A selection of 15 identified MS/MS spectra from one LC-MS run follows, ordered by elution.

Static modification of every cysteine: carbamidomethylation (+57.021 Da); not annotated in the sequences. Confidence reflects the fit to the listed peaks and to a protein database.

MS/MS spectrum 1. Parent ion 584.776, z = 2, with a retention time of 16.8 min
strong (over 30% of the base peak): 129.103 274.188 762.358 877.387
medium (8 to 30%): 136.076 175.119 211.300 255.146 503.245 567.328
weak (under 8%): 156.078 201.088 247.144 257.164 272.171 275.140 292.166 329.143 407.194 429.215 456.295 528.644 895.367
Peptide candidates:
1) YKDGGVCDVR	0.99
Calculated monoisotopic mass: 1167.5343 Da
Backbone bonds with an ion: 5 of 9
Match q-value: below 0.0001
Protein match: DNA topoisomerase 4 subunit A (parC, Q57DZ5)
Fragment ions:
m/z 175.119: y1+
m/z 274.188: y2+
m/z 762.358: y7+
m/z 877.387: y8+
m/z 503.245: y9++
m/z 292.166: b2+
m/z 407.194: b3+
m/z 895.367: b8+
m/z 257.164: y2-NH3+
m/z 275.140: b2-NH3+
m/z 136.076: immonium Y

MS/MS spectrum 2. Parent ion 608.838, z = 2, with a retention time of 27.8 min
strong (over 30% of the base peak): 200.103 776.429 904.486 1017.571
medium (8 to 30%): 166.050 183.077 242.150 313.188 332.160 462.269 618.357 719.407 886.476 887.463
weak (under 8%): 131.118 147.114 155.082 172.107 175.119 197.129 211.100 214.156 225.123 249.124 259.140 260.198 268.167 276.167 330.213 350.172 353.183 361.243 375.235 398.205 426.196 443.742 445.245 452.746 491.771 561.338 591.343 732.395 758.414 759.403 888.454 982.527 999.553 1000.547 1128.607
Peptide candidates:
1) AQLQGTGVSVTR	0.99
Calculated monoisotopic mass: 1215.6571 Da
Backbone bonds with an ion: 10 of 11
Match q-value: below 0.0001
Protein match: OmpA family protein (BruAb1_1209, Q57CT7)
Fragment ions:
m/z 175.119: y1+
m/z 276.167: y2+
m/z 375.235: y3+
m/z 462.269: y4+
m/z 561.338: y5+
m/z 618.357: y6+
m/z 719.407: y7+
m/z 776.429: y8+
m/z 904.486: y9+
m/z 452.746: y9++
m/z 1017.571: y10+
m/z 200.103: b2+
m/z 313.188: b3+
m/z 259.140: y2-NH3+
m/z 445.245: y4-NH3+
m/z 758.414: y8-H2O+
m/z 759.403: y8-NH3+
m/z 886.476: y9-H2O+
m/z 887.463: y9-NH3+
m/z 443.742: y9-H2O++
m/z 999.553: y10-H2O+
m/z 1000.547: y10-NH3+
m/z 1128.607: y11-NH3+
m/z 183.077: b2-NH3+
m/z 172.107: a2+
m/z 214.156: int QL-CO
m/z 242.150: int QL

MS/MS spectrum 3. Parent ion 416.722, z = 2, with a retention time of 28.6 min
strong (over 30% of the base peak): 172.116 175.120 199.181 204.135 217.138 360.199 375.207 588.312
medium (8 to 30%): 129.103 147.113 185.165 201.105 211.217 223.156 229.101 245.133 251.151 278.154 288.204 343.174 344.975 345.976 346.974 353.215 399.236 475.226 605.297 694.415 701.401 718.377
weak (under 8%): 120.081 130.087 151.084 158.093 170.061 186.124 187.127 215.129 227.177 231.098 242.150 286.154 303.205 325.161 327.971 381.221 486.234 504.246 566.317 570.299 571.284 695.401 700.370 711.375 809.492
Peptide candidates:
1) MILDQGR	0.98
Calculated monoisotopic mass: 831.4273 Da
Backbone bonds with an ion: 5 of 6
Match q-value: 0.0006
Protein match: Cell division ATP-binding protein FtsE (ftsE, Q57AQ8)
Fragment ions:
m/z 175.120: y1+
m/z 360.199: y3+
m/z 475.226: y4+
m/z 588.312: y5+
m/z 701.401: y6+
m/z 245.133: b2+
m/z 158.093: y1-NH3+
m/z 343.174: y3-NH3+
m/z 570.299: y5-H2O+
m/z 571.284: y5-NH3+
m/z 217.138: a2+
m/z 199.181: int IL-CO
m/z 227.177: int IL

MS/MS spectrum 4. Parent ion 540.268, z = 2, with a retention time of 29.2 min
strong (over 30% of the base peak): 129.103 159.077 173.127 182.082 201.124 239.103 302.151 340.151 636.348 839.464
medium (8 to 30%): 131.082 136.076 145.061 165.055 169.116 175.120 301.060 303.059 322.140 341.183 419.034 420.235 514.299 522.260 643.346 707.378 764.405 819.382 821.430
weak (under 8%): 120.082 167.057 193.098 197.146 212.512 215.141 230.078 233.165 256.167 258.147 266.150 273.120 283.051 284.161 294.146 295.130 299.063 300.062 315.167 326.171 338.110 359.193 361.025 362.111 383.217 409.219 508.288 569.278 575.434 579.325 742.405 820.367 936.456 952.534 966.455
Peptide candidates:
1) SGNGGAGAVSFR	0.90
Calculated monoisotopic mass: 1078.5156 Da
Backbone bonds with an ion: 9 of 11
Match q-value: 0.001
Protein match: GTPase Obg (obg, Q57B45)
Fragment ions:
m/z 175.120: y1+
m/z 409.219: y3+
m/z 508.288: y4+
m/z 579.325: y5+
m/z 636.348: y6+
m/z 707.378: y7+
m/z 764.405: y8+
m/z 821.430: y9+
m/z 145.061: b2+
m/z 120.082: immonium F
Likely also present: KIPVEPIER, charge 2, m/z 540.83; its peaks: y4+ 514.299, y5+ 643.346, y6+ 742.405, y7+ 839.464

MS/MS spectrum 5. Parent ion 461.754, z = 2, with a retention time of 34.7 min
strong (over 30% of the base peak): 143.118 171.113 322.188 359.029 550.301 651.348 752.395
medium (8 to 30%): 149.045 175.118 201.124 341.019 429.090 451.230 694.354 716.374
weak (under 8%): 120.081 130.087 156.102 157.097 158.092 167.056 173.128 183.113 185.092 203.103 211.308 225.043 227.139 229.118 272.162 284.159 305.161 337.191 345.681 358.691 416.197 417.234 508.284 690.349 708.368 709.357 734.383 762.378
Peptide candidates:
1) AVTTVEFR	0.99
Calculated monoisotopic mass: 921.4920 Da
Backbone bonds with an ion: 6 of 7
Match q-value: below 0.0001
Protein match: Succinylglutamate desuccinylase/Aspartoacylase catalytic domain-containing protein (BruAb1_0312, Q57F72)
Fragment ions:
m/z 175.118: y1+
m/z 322.188: y2+
m/z 451.230: y3+
m/z 550.301: y4+
m/z 651.348: y5+
m/z 752.395: y6+
m/z 171.113: b2+
m/z 272.162: b3+
m/z 158.092: y1-NH3+
m/z 305.161: y2-NH3+
m/z 734.383: y6-H2O+
m/z 417.234: y7-H2O++
m/z 143.118: a2+
m/z 173.128: int VT-CO
m/z 183.113: int VT-H2O
m/z 185.092: int TT-H2O
m/z 201.124: int VT
m/z 203.103: int TT
m/z 229.118: int VE
m/z 120.081: immonium F

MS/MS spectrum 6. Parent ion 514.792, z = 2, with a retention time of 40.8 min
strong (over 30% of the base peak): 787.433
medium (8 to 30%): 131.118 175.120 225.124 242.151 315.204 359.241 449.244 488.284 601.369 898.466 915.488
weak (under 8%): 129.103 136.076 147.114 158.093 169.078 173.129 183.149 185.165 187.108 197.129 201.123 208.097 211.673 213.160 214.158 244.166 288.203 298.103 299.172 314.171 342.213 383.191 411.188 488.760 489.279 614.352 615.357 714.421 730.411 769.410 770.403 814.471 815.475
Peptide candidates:
1) LQGELEALR	0.99
Calculated monoisotopic mass: 1027.5662 Da
Backbone bonds with an ion: 8 of 8
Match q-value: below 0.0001
Protein match: DNA-directed RNA polymerase subunit beta (rpoB, Q57CP8)
Fragment ions:
m/z 175.120: y1+
m/z 288.203: y2+
m/z 359.241: y3+
m/z 488.284: y4+
m/z 601.369: y5+
m/z 730.411: y6+
m/z 787.433: y7+
m/z 915.488: y8+
m/z 242.151: b2+
m/z 299.172: b3+
m/z 158.093: y1-NH3+
m/z 342.213: y3-NH3+
m/z 770.403: y7-NH3+
m/z 898.466: y8-NH3+
m/z 449.244: y8-H2O++
m/z 225.124: b2-NH3+
m/z 411.188: b4-NH3+
m/z 214.158: a2+
m/z 314.171: int LEA

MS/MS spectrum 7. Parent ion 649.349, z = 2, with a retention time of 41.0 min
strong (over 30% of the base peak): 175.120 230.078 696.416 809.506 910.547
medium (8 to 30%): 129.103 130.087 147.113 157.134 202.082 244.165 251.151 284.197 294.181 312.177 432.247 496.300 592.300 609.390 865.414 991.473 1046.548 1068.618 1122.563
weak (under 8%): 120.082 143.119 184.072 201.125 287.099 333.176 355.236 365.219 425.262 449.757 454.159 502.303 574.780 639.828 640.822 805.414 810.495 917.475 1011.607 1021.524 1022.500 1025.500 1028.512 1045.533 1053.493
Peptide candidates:
1) NDGTTLSLALHR	0.99
Calculated monoisotopic mass: 1296.6786 Da
Backbone bonds with an ion: 10 of 11
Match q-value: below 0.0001
Protein match: Uncharacterized protein (BruAb1_0525, Q57EM0)
Fragment ions:
m/z 175.120: y1+
m/z 312.177: y2+
m/z 425.262: y3+
m/z 496.300: y4+
m/z 609.390: y5+
m/z 696.416: y6+
m/z 809.506: y7+
m/z 910.547: y8+
m/z 1011.607: y9+
m/z 1068.618: y10+
m/z 230.078: b2+
m/z 287.099: b3+
m/z 202.082: a2+
m/z 201.125: int LS
m/z 251.151: int LH

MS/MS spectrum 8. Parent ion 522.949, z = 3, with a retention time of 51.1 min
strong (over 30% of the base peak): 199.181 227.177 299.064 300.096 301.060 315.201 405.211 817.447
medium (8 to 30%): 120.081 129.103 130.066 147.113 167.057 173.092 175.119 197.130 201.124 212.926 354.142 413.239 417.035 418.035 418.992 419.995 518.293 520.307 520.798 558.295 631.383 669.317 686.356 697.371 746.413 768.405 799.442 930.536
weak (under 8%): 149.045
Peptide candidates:
1) TPVAAWAAIQQDPAK	0.90
Calculated monoisotopic mass: 1565.8202 Da
Backbone bonds with an ion: 6 of 14
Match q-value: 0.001
Protein match: nitrate reductase (quinone) (narG, Q577B4)
Fragment ions:
m/z 147.113: y1+
m/z 315.201: y3+
m/z 558.295: y5+
m/z 686.356: y6+
m/z 799.442: y7+
m/z 697.371: b7+
m/z 768.405: b8+
m/z 129.103: y1-H2O+
m/z 201.124: y2-NH3+
m/z 669.317: y6-NH3+
Likely also present: LLADLISGNK, charge 2, m/z 522.31; its peaks: b2+ 227.177, y4+ 405.211, b4+ 413.239, y5+ 518.293, y6+ 631.383, y7+ 746.413, y8+ 817.447, y9+ 930.536

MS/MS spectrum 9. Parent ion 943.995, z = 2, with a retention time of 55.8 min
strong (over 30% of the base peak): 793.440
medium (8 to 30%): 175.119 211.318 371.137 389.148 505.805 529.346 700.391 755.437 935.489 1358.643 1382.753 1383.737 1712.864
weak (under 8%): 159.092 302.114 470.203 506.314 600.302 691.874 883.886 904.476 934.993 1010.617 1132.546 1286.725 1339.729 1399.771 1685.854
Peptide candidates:
1) WDSVPYEVRPEAGLLR	0.90
Calculated monoisotopic mass: 1885.9686 Da
Backbone bonds with an ion: 7 of 15
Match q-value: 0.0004
Protein match: 3-isopropylmalate dehydrogenase (leuB, Q579B1)
Fragment ions:
m/z 175.119: y1+
m/z 529.346: y5+
m/z 755.437: y7+
m/z 1010.617: y9+
m/z 505.805: y9++
m/z 1399.771: y12+
m/z 700.391: y12++
m/z 793.440: y14++
m/z 302.114: b2+
m/z 389.148: b3+
m/z 1132.546: b9+
m/z 1358.643: b11+
m/z 1712.864: b15+
m/z 1382.753: y12-NH3+
m/z 691.874: y12-NH3++
m/z 371.137: b3-H2O+
m/z 470.203: b4-H2O+
m/z 934.993: p-H2O++
m/z 935.489: p-NH3++
m/z 159.092: immonium W

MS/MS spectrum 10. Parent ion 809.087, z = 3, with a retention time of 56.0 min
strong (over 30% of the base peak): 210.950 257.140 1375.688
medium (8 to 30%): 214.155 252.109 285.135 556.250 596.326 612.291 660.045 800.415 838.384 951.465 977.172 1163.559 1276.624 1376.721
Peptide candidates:
1) HFGVDPANVLVIEDSVHGVHGAR	0.90
Calculated monoisotopic mass: 2424.2298 Da
Backbone bonds with an ion: 5 of 22
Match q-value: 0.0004
Protein match: Hydrolase, haloacid dehalogenase-like family (BruAb1_0511, Q57EN2)
Fragment ions:
m/z 596.326: y6+
m/z 1163.559: y11+
m/z 285.135: b2+
m/z 556.250: b5+
m/z 838.384: b8+
m/z 257.140: a2+

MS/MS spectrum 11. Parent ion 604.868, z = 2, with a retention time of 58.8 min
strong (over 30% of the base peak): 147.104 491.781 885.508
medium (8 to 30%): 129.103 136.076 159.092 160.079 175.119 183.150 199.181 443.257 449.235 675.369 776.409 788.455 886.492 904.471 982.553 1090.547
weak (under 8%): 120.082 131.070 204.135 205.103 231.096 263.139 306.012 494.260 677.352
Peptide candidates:
1) ILPPIADLTAGK	0.90
Calculated monoisotopic mass: 1207.7176 Da
Backbone bonds with an ion: 5 of 11
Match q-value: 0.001
Protein match: Hypothetical epimerase/dehydratase (BruAb1_0532, Q57EL3)
Fragment ions:
m/z 204.135: y2+
m/z 675.369: y7+
m/z 788.455: y8+
m/z 885.508: y9+
m/z 443.257: y9++
m/z 982.553: y10+
m/z 491.781: y10++
m/z 129.103: y1-H2O+
m/z 199.181: a2+
m/z 494.260: int PPIAD

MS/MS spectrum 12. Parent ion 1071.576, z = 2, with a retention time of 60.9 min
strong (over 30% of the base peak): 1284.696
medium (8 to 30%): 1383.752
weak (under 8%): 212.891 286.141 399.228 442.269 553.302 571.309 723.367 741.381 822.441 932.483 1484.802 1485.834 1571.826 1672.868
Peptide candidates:
1) DGILATSTVPAAISVQTAEAAR	0.90
Calculated monoisotopic mass: 2141.1328 Da
Backbone bonds with an ion: 8 of 21
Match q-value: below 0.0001
Protein match: N5-carboxyaminoimidazole ribonucleotide synthase (purK, Q57BD6)
Fragment ions:
m/z 932.483: y9+
m/z 1284.696: y13+
m/z 1383.752: y14+
m/z 1484.802: y15+
m/z 1571.826: y16+
m/z 1672.868: y17+
m/z 286.141: b3+
m/z 399.228: b4+
m/z 571.309: b6+
m/z 553.302: b6-H2O+
m/z 741.381: b8-H2O+

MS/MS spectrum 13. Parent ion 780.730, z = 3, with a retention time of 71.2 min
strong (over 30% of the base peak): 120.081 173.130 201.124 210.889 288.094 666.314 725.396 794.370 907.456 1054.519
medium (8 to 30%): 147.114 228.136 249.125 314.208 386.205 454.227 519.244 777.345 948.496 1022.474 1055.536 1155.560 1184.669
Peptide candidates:
1) SILNQGTTLADATFIQFDEQK	0.90
Calculated monoisotopic mass: 2339.1645 Da
Backbone bonds with an ion: 9 of 20
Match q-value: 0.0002
Protein match: LPS export ABC transporter permease LptG (BruAb1_0705, Q57E54)
Fragment ions:
m/z 147.114: y1+
m/z 519.244: y4+
m/z 666.314: y5+
m/z 794.370: y6+
m/z 907.456: y7+
m/z 454.227: y7++
m/z 1054.519: y8+
m/z 1155.560: y9+
m/z 201.124: b2+
m/z 314.208: b3+
m/z 386.205: y3-H2O+
m/z 777.345: y6-NH3+
m/z 173.130: a2+
m/z 228.136: int LN
m/z 249.125: int TF
m/z 120.081: immonium F

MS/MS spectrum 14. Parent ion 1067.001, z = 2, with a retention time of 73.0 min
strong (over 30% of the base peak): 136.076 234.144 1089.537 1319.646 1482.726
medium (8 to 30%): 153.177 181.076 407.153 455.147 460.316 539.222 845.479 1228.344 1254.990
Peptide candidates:
1) YENPFYMVEDAGAADLISK	0.90
Calculated monoisotopic mass: 2131.9772 Da
Backbone bonds with an ion: 7 of 18
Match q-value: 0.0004
Protein match: Bacterial luciferase family protein (BruAb1_2026, Q57AK7)
Fragment ions:
m/z 234.144: y2+
m/z 460.316: y4+
m/z 845.479: y9+
m/z 1089.537: y11+
m/z 1319.646: y13+
m/z 1482.726: y14+
m/z 407.153: b3+
m/z 136.076: immonium Y

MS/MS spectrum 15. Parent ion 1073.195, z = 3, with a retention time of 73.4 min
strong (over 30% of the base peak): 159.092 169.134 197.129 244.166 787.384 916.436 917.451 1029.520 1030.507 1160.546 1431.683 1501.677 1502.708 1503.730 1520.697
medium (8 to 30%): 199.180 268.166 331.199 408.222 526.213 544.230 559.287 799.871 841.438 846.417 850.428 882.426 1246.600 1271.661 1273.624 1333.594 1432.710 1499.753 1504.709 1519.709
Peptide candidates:
1) LIDYGFHAPTMSWPVAGTLMIEPTESEPK	0.90
Calculated monoisotopic mass: 3216.5512 Da
Backbone bonds with an ion: 11 of 28
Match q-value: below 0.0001
Protein match: Glycine dehydrogenase (decarboxylating) (gcvP, P62920)
Fragment ions:
m/z 244.166: y2+
m/z 787.384: y7+
m/z 916.436: y8+
m/z 1029.520: y9+
m/z 1160.546: y10+
m/z 1273.624: y11+
m/z 1431.683: y13+
m/z 846.417: b7+
m/z 917.451: b8+
m/z 1246.600: b11+
m/z 1519.709: b13+
m/z 841.438: y16-NH3++
m/z 1501.677: b13-H2O+
m/z 799.871: b14-H2O++
m/z 199.180: a2+
m/z 169.134: int PV-CO
m/z 197.129: int PV
m/z 268.166: int PVA
m/z 544.230: int PTESE
m/z 159.092: immonium W

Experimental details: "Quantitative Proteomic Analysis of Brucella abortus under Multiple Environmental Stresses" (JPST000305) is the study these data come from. The sample comes from Brucella abortus. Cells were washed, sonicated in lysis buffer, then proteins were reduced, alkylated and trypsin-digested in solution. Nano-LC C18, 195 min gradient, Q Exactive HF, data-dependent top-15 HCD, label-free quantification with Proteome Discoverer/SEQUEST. Conditions of this sample: strain: 104-M; material: cells. enzyme=trypsin.